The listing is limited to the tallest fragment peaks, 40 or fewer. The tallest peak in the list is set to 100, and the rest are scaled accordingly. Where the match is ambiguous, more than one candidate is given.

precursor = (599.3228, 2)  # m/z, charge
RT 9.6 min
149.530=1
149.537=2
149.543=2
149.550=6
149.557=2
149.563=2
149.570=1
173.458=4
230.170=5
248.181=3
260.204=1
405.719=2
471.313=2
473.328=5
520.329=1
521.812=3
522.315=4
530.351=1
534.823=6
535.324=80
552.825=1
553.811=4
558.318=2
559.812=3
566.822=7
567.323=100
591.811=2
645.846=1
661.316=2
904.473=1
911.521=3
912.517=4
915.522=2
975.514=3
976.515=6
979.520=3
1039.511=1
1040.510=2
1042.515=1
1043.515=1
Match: (tmt)-GM(ox)GSM(ox)PK(tmt) [weak, 60%]; none of these [weak, 40%]
Neutral mass: 1196.631 Da
Peak labels: 230.170: cleaved tag; 473.328: y2; 567.323: precursor-CH4SO(2+); 661.316: b5-CH4SO

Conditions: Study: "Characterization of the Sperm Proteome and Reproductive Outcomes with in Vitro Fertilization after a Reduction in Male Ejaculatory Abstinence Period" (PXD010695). Taxon: Homo sapiens. Experimental condition: material: sperm from semen; clinical group: normal. Digestion enzyme: trypsin. Instrument used: Orbitrap Fusion. Fragmentation used: HCD.